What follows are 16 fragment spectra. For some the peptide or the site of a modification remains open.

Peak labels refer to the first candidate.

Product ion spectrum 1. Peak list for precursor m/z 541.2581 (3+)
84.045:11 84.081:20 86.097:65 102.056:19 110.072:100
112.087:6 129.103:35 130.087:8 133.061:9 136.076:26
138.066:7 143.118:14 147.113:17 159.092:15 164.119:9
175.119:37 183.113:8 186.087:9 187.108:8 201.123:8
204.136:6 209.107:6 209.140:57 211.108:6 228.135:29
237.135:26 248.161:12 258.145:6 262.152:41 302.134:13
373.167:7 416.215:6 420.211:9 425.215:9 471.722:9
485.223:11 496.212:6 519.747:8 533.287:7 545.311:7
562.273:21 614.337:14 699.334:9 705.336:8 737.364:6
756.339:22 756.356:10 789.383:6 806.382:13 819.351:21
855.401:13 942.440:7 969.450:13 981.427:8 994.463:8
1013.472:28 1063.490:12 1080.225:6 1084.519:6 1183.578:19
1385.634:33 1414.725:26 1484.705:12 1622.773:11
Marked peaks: {"175.119": "y1 +R", "425.215": "y3 +SY", "562.273": "y4 +H", "756.356": "y5 +H(+57.02)", "942.440": "y6 +W", "471.722": "y6²⁺", "1013.472": "y7 +A", "1084.519": "y8 +A", "1183.578": "y9 +V", "1385.634": "y11 +SD", "1484.705": "y12 +V", "237.135": "b2 +HV", "209.140": "a2", "302.134": "internal-VSD", "110.072": "H immonium", "112.087": "R-NH3 immonium", "136.076": "Y immonium", "159.092": "W immonium"}
Peptide: HVSDVAAWH(+57.02)HSYR
Match probability: 70%

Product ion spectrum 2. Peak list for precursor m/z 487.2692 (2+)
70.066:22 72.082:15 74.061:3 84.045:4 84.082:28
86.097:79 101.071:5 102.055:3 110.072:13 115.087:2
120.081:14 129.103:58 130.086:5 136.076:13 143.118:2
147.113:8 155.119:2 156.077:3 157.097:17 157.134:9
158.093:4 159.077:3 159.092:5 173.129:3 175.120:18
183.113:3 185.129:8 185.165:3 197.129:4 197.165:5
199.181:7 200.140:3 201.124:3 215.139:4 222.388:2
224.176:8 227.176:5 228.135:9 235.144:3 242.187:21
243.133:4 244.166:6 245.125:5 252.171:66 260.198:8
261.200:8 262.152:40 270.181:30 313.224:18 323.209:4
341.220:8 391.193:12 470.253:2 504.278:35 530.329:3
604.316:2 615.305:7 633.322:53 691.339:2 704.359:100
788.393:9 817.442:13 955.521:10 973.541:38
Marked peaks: {"175.120": "y1 +R", "262.152": "y2 +S", "391.193": "y3 +E", "504.278": "y4 +L", "633.322": "y5 +E", "704.359": "y6 +A", "817.442": "y7 +L", "157.097": "b1 +(+27.99)-K", "270.181": "b2 +L", "341.220": "b3 +A", "158.093": "y1-NH3", "245.125": "y2-NH3", "615.305": "y5-H2O", "252.171": "b2-H2O", "323.209": "b3-H2O", "129.103": "a1", "242.187": "a2", "313.224": "a3", "157.134": "internal-LA-CO", "185.129": "internal-LA", "215.139": "internal-EL-CO", "243.133": "internal-EL", "84.045": "E-H2O immonium", "84.082": "K-NH3 immonium", "86.097": "L/I immonium", "102.055": "E immonium"}
Peptide: (+27.99)-KLAELESR
Match probability: 80%
Not ruled out: K(+27.99)LAELESR (10%)

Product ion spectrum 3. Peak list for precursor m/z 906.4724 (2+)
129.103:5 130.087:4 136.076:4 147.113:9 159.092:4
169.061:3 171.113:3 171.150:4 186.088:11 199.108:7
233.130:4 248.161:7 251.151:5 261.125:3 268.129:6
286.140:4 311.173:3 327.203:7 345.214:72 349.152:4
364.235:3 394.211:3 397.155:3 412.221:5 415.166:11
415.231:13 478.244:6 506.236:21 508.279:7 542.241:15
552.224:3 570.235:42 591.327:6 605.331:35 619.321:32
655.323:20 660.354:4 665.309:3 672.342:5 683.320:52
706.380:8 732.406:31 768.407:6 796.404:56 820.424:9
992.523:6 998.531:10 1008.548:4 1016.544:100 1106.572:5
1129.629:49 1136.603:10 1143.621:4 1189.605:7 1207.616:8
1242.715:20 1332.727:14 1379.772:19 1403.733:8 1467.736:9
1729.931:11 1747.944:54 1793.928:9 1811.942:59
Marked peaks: {"147.113": "y1 +K", "248.161": "y2 +T", "345.214": "y3 +P", "508.279": "y4 +Y", "605.331": "y5 +P", "706.380": "y6 +T", "820.424": "y7 +N", "1016.544": "y9 +PV", "1129.629": "y10 +L", "1242.715": "y11 +L", "1379.772": "y12 +H", "199.108": "b2 +(+27.99)-IG", "286.140": "b3 +S", "570.235": "b5 +M(+15.99)H", "683.320": "b6 +L", "796.404": "b7 +L", "992.523": "b9 +PV", "1106.572": "b10 +N", "1207.616": "b11 +T", "1467.736": "b13 +PY", "129.103": "y1-H2O", "130.087": "y1-NH3", "327.203": "y3-H2O", "998.531": "y9-H2O", "268.129": "b3-H2O", "415.166": "b4-H2O", "506.236": "b5-CH4SO", "552.224": "b5-H2O", "619.321": "b6-CH4SO", "665.309": "b6-H2O", "732.406": "b7-CH4SO", "1143.621": "b11-CH4SO", "1189.605": "b11-H2O", "1403.733": "b13-CH4SO", "171.113": "a2", "542.241": "a5", "655.323": "a6", "768.407": "a7", "1811.942": "p", "233.130": "internal-PY-CO", "251.151": "internal-HL", "261.125": "internal-PY", "311.173": "internal-PVN", "364.235": "internal-HLL", "412.221": "internal-PVNT", "136.076": "Y immonium"}
Peptide: (+27.99)-IGSM(+15.99)HLLPVNTPYPTK
Match probability: 75%
Not ruled out: IGS(+27.99)M(+15.99)HLLPVNTPYPTK (10%)

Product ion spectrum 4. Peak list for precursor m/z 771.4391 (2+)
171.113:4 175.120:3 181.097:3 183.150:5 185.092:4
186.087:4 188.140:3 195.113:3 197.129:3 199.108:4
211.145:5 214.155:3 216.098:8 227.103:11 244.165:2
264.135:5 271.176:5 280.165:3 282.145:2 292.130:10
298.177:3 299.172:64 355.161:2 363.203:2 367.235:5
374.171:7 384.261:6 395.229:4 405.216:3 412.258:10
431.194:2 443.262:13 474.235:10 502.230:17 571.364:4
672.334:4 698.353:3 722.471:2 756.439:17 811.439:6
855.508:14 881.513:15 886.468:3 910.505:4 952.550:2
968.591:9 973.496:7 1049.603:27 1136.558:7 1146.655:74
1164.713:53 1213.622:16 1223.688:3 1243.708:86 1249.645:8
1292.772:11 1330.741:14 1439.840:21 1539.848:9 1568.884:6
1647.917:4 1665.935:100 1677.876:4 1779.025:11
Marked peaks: {"244.165": "y2 +PK", "881.513": "y8", "952.550": "y9 +A", "1049.603": "y10 +P", "1146.655": "y11 +P", "1243.708": "y12 +P", "1330.741": "y13 +S", "211.145": "b2 +LP", "298.177": "b3 +S", "395.229": "b4 +P", "886.468": "b9", "280.165": "b3-H2O", "183.150": "a2", "367.235": "a4", "264.135": "internal-PSP-H2O", "282.145": "internal-PSP", "299.172": "internal-QIG", "363.203": "internal-PPPA", "412.258": "internal-IQIG"}
Peptide: LPSPPPAPEIQIGPK via the M+1 peak
Match probability: 99%

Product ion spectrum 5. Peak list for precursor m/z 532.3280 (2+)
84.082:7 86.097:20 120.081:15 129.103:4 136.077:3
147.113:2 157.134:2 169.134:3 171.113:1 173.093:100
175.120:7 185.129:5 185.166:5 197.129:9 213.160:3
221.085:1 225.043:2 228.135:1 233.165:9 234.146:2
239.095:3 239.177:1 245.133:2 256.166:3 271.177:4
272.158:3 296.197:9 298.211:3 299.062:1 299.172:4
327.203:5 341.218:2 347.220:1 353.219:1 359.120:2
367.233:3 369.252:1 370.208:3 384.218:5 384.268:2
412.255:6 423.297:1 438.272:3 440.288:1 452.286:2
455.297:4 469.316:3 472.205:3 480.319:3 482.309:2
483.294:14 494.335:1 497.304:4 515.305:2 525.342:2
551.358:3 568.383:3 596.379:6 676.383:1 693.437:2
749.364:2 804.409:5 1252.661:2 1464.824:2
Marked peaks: {"173.093": "y2 +PG", "272.158": "y3 +V", "185.129": "b2 +LA", "298.211": "b3 +I", "369.252": "b4 +A", "440.288": "b5 +A", "497.304": "b6 +G", "596.379": "b7 +V", "693.437": "b8 +P", "353.219": "y4-H2O", "157.134": "a2", "469.316": "a6", "568.383": "a7", "169.134": "internal-VP-CO", "197.129": "internal-VP", "228.135": "internal-AGV", "256.166": "internal-AIA", "296.197": "internal-VPV", "299.172": "internal-AAGV", "327.203": "internal-AIAA", "86.097": "L/I immonium"}
Peptide: LAIAAGVPVVPG
Match probability: 99%

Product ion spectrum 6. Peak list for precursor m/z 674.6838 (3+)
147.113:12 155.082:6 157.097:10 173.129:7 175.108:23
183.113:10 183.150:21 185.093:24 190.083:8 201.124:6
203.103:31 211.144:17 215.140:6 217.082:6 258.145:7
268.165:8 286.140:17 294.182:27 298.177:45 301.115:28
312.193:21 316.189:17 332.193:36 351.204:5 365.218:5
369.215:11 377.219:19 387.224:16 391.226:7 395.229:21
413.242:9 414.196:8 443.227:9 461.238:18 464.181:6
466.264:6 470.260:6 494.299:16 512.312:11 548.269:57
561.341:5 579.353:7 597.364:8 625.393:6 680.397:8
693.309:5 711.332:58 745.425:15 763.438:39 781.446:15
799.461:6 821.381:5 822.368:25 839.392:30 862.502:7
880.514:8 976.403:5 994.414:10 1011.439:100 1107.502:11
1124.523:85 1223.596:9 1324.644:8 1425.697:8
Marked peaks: {"147.113": "y1 +K", "332.193": "y3 +GQ", "461.238": "y4 +E", "548.269": "y5 +S", "711.332": "y6 +Y", "839.392": "y7 +Q", "1011.439": "y8 +D(+57.02)", "1124.523": "y9 +I", "1223.596": "y10 +V", "1324.644": "y11 +T", "1425.697": "y12 +T", "203.103": "b2 +TT", "316.189": "b3 +L", "387.224": "b4 +A", "597.364": "b6 +PL", "799.461": "b8 +TT", "258.145": "y2-NH3", "443.227": "y4-H2O", "821.381": "y7-H2O", "822.368": "y7-NH3", "994.414": "y8-NH3", "1107.502": "y9-NH3", "185.093": "b2-H2O", "298.177": "b3-H2O", "369.215": "b4-H2O", "466.264": "b5-H2O", "579.353": "b6-H2O", "680.397": "b7-H2O", "781.446": "b8-H2O", "880.514": "b9-H2O", "175.108": "a2", "173.129": "internal-TV-CO", "183.113": "internal-TV-H2O", "183.150": "internal-PL-CO", "201.124": "internal-TV", "211.144": "internal-PL", "215.140": "internal-TL", "217.082": "internal-SE", "286.140": "internal-ID(+57.02)", "294.182": "internal-PLT-H2O", "301.115": "internal-D(+57.02)Q", "312.193": "internal-PLT", "413.242": "internal-PLTT", "464.181": "internal-D(+57.02)QY", "512.312": "internal-PLTTV", "625.393": "internal-PLTTVI"}
Peptide: TTLAPLTTVID(+57.02)QYSEGQK
Match probability: 90%

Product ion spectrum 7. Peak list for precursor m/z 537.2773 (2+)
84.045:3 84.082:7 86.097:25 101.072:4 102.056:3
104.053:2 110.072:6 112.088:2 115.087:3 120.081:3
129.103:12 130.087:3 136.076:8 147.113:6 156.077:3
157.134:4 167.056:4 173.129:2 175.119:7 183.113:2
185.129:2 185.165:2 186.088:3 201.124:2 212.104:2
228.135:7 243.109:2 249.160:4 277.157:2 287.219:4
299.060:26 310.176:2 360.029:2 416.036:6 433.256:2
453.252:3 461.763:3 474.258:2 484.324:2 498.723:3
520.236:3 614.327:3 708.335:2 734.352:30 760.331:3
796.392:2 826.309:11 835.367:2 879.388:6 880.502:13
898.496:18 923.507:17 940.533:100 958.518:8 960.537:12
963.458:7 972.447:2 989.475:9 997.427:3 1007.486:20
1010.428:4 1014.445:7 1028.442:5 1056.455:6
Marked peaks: {"147.113": "y1 +K", "474.258": "y4 +PTE", "277.157": "b2 +IY", "796.392": "b7", "129.103": "y1-H2O", "130.087": "y1-NH3", "249.160": "a2", "84.045": "E-H2O immonium", "84.082": "K-NH3 immonium", "86.097": "L/I immonium", "102.056": "E immonium", "136.076": "Y immonium"}
Peptide: IYYASPTEK via the M+2 peak
Match probability: 45%

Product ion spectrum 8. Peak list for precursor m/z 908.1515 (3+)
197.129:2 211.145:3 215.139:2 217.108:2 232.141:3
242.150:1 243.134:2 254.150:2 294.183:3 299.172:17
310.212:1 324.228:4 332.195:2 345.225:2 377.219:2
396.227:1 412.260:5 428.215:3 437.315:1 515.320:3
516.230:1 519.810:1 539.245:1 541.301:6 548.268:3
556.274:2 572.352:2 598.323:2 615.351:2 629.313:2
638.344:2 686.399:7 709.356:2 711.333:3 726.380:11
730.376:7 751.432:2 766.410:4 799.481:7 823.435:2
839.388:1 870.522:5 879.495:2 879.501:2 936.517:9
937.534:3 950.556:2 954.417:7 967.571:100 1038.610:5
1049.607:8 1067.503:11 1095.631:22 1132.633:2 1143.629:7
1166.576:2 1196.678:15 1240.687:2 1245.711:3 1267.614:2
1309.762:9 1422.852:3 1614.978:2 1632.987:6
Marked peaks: {"332.195": "y3 +GQK", "548.268": "y5 +SE", "711.333": "y6 +Y", "839.388": "y7 +Q", "954.417": "y8 +D", "1067.503": "y9 +I", "1166.576": "y10 +V", "1267.614": "y11 +T", "516.230": "b5", "629.313": "b6 +L", "1143.629": "b11", "1240.687": "b12 +P"}
Peptide: SDAELLKTTLAPLTTVIDQYSEGQK via the M+1 peak
Match probability: 90%

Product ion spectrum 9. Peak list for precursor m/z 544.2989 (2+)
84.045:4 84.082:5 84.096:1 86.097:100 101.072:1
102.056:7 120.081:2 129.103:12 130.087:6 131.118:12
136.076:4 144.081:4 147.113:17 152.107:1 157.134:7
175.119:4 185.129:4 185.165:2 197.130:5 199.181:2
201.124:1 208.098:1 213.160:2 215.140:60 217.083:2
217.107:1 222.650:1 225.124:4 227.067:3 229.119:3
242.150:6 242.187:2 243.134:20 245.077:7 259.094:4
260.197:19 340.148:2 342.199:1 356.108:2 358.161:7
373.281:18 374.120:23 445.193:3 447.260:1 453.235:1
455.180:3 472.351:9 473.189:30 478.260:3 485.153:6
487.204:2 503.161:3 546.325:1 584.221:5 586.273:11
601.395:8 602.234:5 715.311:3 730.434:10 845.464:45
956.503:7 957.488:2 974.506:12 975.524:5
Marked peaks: {"147.113": "y1 +K", "260.197": "y2 +L", "373.281": "y3 +I", "472.351": "y4 +V", "601.395": "y5 +E", "730.434": "y6 +E", "845.464": "y7 +D", "974.506": "y8 +Q(+0.98)", "243.134": "b2 +LQ(+0.98)", "358.161": "b3 +D", "487.204": "b4 +E", "715.311": "b6 +EV", "129.103": "y1-H2O", "130.087": "y1-NH3", "242.187": "y2-H2O", "956.503": "y8-H2O", "957.488": "y8-NH3", "225.124": "b2-H2O", "340.148": "b3-H2O", "215.140": "a2", "185.165": "internal-VI-CO", "201.124": "internal-EV-CO", "213.160": "internal-VI", "217.083": "internal-Q(+0.98)D-CO", "229.119": "internal-EV", "245.077": "internal-Q(+0.98)D", "259.094": "internal-EE", "356.108": "internal-Q(+0.98)DE-H2O", "374.120": "internal-Q(+0.98)DE", "473.189": "internal-DEEV", "503.161": "internal-Q(+0.98)DEE", "84.045": "E-H2O immonium", "84.082": "K-NH3 immonium", "86.097": "L/I immonium", "102.056": "E immonium"}
Peptide: LQ(+0.98)DEEVILK
Match probability: 99%

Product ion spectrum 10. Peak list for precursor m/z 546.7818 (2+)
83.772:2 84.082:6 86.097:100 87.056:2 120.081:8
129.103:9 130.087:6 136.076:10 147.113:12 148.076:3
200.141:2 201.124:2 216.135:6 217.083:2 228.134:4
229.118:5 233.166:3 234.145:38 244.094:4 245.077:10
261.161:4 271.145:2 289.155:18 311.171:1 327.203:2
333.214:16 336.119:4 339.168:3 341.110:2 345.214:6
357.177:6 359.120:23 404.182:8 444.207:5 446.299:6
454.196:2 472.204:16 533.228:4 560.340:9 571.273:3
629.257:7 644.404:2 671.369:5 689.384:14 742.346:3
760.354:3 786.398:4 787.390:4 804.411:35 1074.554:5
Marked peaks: {"147.113": "y1 +K", "234.145": "y2 +S", "333.214": "y3 +V", "446.299": "y4 +L", "560.340": "y5 +N", "689.384": "y6 +E", "804.411": "y7 +D", "289.155": "b2 +(+27.99)-FL", "404.182": "b3 +D", "533.228": "b4 +E", "760.354": "b6 +NL", "129.103": "y1-H2O", "130.087": "y1-NH3", "216.135": "y2-H2O", "671.369": "y6-H2O", "786.398": "y7-H2O", "787.390": "y7-NH3", "271.145": "b2-H2O", "629.257": "b5-H2O", "742.346": "b6-H2O", "148.076": "a1", "261.161": "a2", "200.141": "internal-NL-CO", "201.124": "internal-LD-CO", "217.083": "internal-DE-CO", "228.134": "internal-NL", "229.118": "internal-LD", "244.094": "internal-EN", "245.077": "internal-DE", "327.203": "internal-NLV", "339.168": "internal-ENL-H2O", "341.110": "internal-DEN-H2O", "357.177": "internal-ENL", "359.120": "internal-DEN", "472.204": "internal-LDEN", "84.082": "K-NH3 immonium", "86.097": "L/I immonium", "87.056": "N immonium", "120.081": "F immonium"}
Peptide: (+27.99)-FLDENLVSK
Match probability: 60%

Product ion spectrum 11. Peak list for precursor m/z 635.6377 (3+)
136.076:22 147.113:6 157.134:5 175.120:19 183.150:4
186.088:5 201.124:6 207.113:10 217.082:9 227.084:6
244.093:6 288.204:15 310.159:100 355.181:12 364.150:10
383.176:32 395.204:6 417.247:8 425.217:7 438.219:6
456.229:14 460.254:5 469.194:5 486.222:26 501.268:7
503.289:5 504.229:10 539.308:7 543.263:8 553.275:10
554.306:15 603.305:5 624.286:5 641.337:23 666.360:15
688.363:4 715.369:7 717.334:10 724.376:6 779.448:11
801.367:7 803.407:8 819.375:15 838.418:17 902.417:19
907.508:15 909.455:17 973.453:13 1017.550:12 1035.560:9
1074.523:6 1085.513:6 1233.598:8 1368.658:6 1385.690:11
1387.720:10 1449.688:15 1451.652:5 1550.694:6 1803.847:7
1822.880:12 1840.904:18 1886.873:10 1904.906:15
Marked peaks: {"175.120": "y1 +R", "288.204": "y2 +I", "417.247": "y3 +E", "554.306": "y4 +H", "641.337": "y5 +S", "902.417": "y7 +NM(+15.99)", "973.453": "y8 +A", "1233.598": "y10 +FL", "1449.688": "y12 +SE", "1803.847": "y13 +K(+226.08)", "456.229": "b2 +TK(+226.08)", "543.263": "b3 +S", "819.375": "b5 +EF", "724.376": "y6-CH4SO", "838.418": "y7-CH4SO", "909.455": "y8-CH4SO", "1385.690": "y12-CH4SO", "438.219": "b2-H2O", "801.367": "b5-H2O", "1904.906": "p", "364.150": "internal-SEF"}
Peptide: TK(+226.08)SEFLANM(+15.99)SHEIR
Match probability: 90%

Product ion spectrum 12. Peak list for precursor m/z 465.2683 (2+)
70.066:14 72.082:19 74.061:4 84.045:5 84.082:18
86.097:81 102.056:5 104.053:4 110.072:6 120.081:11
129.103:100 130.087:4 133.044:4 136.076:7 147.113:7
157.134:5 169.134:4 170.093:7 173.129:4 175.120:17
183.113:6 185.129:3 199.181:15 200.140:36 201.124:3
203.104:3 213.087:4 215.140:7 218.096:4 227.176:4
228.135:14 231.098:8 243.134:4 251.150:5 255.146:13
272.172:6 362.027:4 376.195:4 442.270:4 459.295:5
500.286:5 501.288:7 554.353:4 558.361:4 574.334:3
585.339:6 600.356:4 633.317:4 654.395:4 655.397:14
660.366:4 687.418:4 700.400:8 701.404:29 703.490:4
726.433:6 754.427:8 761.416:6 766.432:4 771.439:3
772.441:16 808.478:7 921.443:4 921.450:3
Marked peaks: none
Peptide: unidentified

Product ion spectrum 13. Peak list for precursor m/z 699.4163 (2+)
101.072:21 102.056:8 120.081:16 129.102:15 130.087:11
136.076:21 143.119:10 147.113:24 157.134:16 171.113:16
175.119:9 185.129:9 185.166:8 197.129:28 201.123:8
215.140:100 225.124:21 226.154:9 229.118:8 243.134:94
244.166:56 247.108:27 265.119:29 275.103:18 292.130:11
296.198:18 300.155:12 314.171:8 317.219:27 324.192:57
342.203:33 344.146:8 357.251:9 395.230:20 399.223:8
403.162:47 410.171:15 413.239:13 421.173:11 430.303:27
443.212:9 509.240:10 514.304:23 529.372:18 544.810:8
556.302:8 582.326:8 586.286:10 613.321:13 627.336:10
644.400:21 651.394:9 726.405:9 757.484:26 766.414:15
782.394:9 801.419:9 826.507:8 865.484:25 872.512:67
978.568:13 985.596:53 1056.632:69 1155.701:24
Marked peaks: {"147.113": "y1 +K", "317.219": "y3 +GI", "430.303": "y4 +L", "529.372": "y5 +V", "644.400": "y6 +D", "757.484": "y7 +I", "872.512": "y8 +D", "985.596": "y9 +L", "1056.632": "y10 +A", "1155.701": "y11 +V", "243.134": "b2 +EL", "342.203": "b3 +V", "413.239": "b4 +A", "129.102": "y1-H2O", "130.087": "y1-NH3", "225.124": "b2-H2O", "324.192": "b3-H2O", "395.230": "b4-H2O", "102.056": "a1", "215.140": "a2", "143.119": "internal-VA-CO", "157.134": "internal-AL-CO", "171.113": "internal-VA", "185.129": "internal-AL", "201.123": "internal-LD-CO", "229.118": "internal-LD", "300.155": "internal-ALD", "344.146": "internal-DID", "399.223": "internal-VALD", "443.212": "internal-DIDV"}
Peptide: ELVALDIDVLGIK
Match probability: 99%

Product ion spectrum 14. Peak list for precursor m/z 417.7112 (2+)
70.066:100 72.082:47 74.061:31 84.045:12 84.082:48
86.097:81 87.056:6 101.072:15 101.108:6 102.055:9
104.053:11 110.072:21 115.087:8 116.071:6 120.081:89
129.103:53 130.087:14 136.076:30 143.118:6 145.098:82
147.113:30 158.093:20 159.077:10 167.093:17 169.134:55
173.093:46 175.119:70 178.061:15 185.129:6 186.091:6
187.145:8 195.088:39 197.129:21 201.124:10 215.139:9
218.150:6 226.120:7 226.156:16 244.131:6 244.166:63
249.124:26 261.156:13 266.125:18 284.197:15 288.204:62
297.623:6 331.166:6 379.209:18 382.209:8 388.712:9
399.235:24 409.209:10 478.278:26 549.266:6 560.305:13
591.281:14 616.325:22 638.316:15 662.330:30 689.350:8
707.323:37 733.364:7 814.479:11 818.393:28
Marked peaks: {"175.119": "y1 +R", "288.204": "y2 +I", "662.330": "y6", "733.364": "y7 +A", "173.093": "b2 +TA", "244.131": "b3 +A", "158.093": "y1-NH3", "226.120": "b3-H2O", "74.061": "a1", "145.098": "a2", "86.097": "L/I immonium", "104.053": "M immonium"}
Peptide: TAAS(+27.99)MGIR
Match probability: 80%

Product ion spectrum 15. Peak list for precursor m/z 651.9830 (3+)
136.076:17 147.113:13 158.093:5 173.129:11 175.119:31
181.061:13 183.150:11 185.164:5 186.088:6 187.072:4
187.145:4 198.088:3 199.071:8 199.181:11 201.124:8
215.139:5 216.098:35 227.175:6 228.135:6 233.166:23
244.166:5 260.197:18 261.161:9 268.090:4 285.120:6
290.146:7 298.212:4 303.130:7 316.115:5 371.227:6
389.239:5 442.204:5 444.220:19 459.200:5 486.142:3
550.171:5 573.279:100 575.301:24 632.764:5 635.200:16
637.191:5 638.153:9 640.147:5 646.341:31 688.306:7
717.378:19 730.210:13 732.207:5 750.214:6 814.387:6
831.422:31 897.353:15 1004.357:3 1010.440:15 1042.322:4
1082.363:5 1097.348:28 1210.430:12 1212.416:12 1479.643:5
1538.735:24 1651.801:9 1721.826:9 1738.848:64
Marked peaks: {"147.113": "y1 +K", "260.197": "y2 +L", "389.239": "y3 +E", "575.301": "y5 +GE", "646.341": "y6 +A", "717.378": "y7 +A", "831.422": "y8 +N", "1538.735": "y14", "1651.801": "y15 +L", "1738.848": "y16 +S", "216.098": "b2 +SQ", "303.130": "b3 +S", "897.353": "b8", "1010.440": "b9 +L", "371.227": "y3-H2O", "814.387": "y8-NH3", "1721.826": "y16-NH3", "198.088": "b2-H2O", "199.071": "b2-NH3", "285.120": "b3-H2O", "158.093": "internal-NA-CO", "173.129": "internal-SL-CO", "186.088": "internal-NA", "187.072": "internal-GE", "187.145": "internal-LT-CO", "199.181": "internal-LL-CO", "201.124": "internal-SL", "215.139": "internal-LT", "227.175": "internal-LL", "228.135": "internal-LN", "316.115": "internal-GEE"}
Peptide: SQSLTNDELLNAAGEELK and a sodium ion in place of a proton (+21.982 Da), position not fixed by the fragments
Match probability: 90%

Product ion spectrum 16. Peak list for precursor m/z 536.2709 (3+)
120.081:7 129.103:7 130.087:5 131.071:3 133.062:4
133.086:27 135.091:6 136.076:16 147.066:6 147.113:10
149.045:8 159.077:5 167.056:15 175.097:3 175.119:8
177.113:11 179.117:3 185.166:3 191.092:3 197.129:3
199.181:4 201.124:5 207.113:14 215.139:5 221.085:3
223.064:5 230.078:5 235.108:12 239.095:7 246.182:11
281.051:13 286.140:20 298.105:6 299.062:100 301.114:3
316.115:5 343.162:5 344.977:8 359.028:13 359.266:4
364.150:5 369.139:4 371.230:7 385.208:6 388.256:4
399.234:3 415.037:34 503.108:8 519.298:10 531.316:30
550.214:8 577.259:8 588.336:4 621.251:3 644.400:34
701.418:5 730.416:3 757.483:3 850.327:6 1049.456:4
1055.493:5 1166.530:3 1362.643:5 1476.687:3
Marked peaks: {"147.113": "y1 +K", "246.182": "y2 +V", "359.266": "y3 +I", "531.316": "y5 +GD", "644.400": "y6 +L", "757.483": "y7 +L", "235.108": "b2 +AY", "364.150": "b3 +E", "550.214": "b4 +E(+57.02)", "621.251": "b5 +A", "850.327": "b7 +ND", "129.103": "y1-H2O", "130.087": "y1-NH3", "207.113": "a2", "286.140": "internal-LGD", "301.114": "internal-AND", "343.162": "internal-NDL", "385.208": "internal-GDIV", "136.076": "Y immonium"}
Peptide: AYEE(+57.02)ANDLLGDIVK
Match probability: 70%

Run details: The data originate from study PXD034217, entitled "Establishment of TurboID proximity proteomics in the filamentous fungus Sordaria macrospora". The sample was taken from Sordaria macrospora. The proteins underwent trypsin digestion. Instrument of acquisition: Q Exactive HF. Fragment peaks have been charge-reduced to 1+ wherever their charge could be determined.